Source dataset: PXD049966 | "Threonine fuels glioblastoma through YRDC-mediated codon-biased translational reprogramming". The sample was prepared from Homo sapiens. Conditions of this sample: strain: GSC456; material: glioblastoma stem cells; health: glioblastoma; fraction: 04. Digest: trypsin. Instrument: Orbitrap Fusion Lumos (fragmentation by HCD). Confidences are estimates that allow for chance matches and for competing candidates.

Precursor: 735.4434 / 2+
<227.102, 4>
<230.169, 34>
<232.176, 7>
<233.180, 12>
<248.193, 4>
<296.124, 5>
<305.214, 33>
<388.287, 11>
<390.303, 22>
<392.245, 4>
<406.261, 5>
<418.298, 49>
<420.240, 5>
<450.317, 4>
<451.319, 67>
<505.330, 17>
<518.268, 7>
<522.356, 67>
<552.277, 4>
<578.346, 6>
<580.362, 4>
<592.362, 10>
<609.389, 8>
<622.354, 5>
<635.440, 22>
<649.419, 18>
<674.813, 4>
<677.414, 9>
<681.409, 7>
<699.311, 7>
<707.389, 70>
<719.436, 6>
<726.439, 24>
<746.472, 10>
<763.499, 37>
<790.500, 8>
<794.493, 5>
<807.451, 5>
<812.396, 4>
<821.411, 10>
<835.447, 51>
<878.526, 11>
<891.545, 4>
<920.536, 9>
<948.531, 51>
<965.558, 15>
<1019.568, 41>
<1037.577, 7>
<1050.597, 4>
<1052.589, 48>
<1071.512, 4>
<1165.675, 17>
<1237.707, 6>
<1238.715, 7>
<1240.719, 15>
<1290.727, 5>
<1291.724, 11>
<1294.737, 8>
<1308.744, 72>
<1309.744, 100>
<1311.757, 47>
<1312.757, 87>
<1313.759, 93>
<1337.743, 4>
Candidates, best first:
* (+304.21)-LSSDQIAK(+304.21)	0.99
Modified residues: a TMTpro tag on the N-terminus and a TMTpro tag on K8 | Formula: C52[13C]14H114N12[15N]4O20 | Mass error: -1.6 ppm | Share of listed intensity explained: 49% | Bonds covered: 7 of 7 | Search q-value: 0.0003 | Protein match: Phosphatidate phosphatase LPIN2 (LPIN2, Q92539)
Fragment assignments:
- y_1, 451.319
- y_2, 522.356
- y_3, 635.440
- y_4, 763.499
- y_5, 878.526
- y_6, 965.558
- y_7, 1052.589
- b_1, 418.298
- b_2, 505.330
- b_3, 592.362
- b_4, 707.389
- b_5, 835.447
- b_6, 948.531
- b_7, 1019.568
- y_4-NH3, 746.472
- a_1, 390.303
- a_5, 807.451
- a_6, 920.536
- p-H2O^2+, 726.439
- cleaved tag, 305.214